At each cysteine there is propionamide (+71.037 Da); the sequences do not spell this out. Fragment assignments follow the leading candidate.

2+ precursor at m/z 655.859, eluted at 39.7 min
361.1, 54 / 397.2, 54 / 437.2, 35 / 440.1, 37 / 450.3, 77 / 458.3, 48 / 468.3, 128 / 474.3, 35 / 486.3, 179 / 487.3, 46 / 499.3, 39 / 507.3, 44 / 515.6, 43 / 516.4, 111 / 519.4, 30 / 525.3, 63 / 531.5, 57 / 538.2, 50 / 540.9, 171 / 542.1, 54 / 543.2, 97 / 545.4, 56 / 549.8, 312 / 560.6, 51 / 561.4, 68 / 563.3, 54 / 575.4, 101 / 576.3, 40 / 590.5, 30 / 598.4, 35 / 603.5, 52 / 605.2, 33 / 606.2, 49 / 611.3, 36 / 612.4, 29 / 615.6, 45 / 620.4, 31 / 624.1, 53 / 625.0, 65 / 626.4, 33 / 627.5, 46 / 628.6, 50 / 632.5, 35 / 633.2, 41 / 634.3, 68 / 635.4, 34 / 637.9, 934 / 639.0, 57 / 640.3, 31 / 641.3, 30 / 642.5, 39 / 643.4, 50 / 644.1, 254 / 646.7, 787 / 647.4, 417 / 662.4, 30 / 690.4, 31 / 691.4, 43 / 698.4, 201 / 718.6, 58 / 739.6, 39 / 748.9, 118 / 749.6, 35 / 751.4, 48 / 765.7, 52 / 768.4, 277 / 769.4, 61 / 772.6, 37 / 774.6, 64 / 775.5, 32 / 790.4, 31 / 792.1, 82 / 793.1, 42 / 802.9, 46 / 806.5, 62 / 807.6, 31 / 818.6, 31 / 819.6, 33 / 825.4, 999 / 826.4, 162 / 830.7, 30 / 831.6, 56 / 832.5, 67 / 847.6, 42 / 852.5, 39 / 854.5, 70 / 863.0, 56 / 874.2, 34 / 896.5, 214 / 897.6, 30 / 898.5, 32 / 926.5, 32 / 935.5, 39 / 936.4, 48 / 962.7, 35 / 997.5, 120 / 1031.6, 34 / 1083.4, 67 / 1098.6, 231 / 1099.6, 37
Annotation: 437.2 is y3; 458.3 is a5; 468.3 is b5-H2O; 486.3 is b5; 487.3 is b5 M+1; 525.3 is b6-H2O; 540.9 is y10-H2O++; 543.2 is b6; 549.8 is y10++; 640.3 is b7; 646.7 is precursor-H2O++; 751.4 is y6-NH3; 768.4 is y6; 769.4 is y6 M+1; 825.4 is y7; 826.4 is y7 M+1; 896.5 is y8; 897.6 is y8 M+1; 997.5 is y9; 1098.6 is y10; 1099.6 is y10 M+1
Match: VLTTAGPYAYVR (prob. 0.99)
Modifications: none
Cleavages seen: 7 of 11
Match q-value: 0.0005
Residues whose order the peaks leave open: V1-L2, Y8-A9, Y10-R12

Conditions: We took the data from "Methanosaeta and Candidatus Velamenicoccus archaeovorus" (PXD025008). Conditions of this sample: run type: fraction series; organism: Methanosaeta and Candidatus Velamenicoccus archaeovorus (enrichment culture); material: cells; medium: methanogenic medium with limonene as carbon source; fraction: gel slice 10. Digestion was done with trypsin. Acquisition details: instrument LTQ Orbitrap Velos, fragmentation CID. Fragment m/z values are accurate only to about 0.5.